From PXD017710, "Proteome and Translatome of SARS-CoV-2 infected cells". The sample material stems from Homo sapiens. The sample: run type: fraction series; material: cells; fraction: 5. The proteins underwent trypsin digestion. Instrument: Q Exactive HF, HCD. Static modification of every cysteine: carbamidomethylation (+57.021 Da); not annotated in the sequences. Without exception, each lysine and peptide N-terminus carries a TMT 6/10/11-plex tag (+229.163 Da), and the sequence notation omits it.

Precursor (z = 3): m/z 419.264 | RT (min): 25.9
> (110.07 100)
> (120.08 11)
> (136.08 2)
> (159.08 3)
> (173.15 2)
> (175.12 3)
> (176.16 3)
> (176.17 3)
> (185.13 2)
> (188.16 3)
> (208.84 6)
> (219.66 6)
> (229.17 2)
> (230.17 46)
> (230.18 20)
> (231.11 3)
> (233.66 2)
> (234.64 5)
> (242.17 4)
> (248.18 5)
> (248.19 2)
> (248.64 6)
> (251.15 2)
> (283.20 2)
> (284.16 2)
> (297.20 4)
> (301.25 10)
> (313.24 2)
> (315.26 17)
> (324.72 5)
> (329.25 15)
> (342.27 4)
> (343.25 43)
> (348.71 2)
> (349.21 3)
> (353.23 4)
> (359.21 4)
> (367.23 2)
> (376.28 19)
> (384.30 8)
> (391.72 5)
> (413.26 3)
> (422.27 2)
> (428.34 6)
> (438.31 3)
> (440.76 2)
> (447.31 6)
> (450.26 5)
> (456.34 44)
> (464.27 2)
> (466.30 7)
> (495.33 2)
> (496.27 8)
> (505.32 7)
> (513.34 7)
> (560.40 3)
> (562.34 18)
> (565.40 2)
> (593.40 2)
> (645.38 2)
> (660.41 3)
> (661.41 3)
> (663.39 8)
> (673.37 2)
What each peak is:
m/z 110.07: imm(H)
m/z 159.08: internal TG
m/z 230.17: whole tag
m/z 251.15: internal IH
m/z 297.20: b3^2
m/z 315.26: a1
m/z 343.25: b1
m/z 367.23: b5-H2O^2
m/z 376.28: y1
m/z 391.72: y5-H2O^2
m/z 413.26: precursor-H2O^3
m/z 428.34: a2
m/z 440.76: b6^2
m/z 456.34: b2
m/z 505.32: y2
m/z 562.34: y3
m/z 565.40: a3
m/z 593.40: b3
m/z 645.38: y4-H2O
m/z 663.39: y4
Suggested sequence: IIHTGEK
Estimated probability: 80%
Could also be: LIHTGEK - 5%; ILHTGEK - 5%; LLHTGEK - 5%
I/L variants: identical fragment masses.